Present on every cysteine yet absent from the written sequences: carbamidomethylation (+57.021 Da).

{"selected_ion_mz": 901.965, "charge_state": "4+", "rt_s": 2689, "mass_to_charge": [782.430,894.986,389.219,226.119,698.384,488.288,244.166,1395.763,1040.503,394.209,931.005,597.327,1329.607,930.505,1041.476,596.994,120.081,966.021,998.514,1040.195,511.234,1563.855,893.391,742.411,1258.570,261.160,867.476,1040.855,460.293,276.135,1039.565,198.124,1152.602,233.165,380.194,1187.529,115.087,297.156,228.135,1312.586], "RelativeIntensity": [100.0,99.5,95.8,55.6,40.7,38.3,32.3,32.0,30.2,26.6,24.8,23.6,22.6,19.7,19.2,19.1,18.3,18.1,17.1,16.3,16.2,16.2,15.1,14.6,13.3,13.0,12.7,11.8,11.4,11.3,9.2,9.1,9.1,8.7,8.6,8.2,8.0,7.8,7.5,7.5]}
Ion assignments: 244.166 = y2 | 742.411 = y7 | 1395.763 = y15 | 698.384 = y15^2 | 1563.855 = y17 | 782.430 = y17^2 | 894.986 = y19^2 | 596.994 = y19^3 | 930.505 = y20^2 | 966.021 = y21^2 | 1039.565 = y22^2 | 261.160 = b2 | 389.219 = b3 | 488.288 = b4 | 867.476 = b8 | 998.514 = b9 | 233.165 = a2 | 460.293 = a4 | 198.124 = internal PQ-CO | 226.119 = internal PQ | 228.135 = internal QV | 276.135 = internal FQ | 297.156 = internal APQ | 380.194 = internal PPGQ | 394.209 = internal APQP | 511.234 = internal PPGQM | 120.081 = immonium F | 597.327 = y19^3+i | 931.005 = y20^2+i
Putative IDs:
  IFQVPPGQMPNGNFFAAPQPAPGAAAASKPNSTVPK - probable, 90%
Modified residues: none
Monoisotopic mass: 3603.8297 Da
Matched intensity: 83%
Bonds covered: 13 of 35
Observed mass: 3603.831 Da

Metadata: The sample was prepared from Homo sapiens. Protease: trypsin. Tandem mass spectra were obtained by HCD.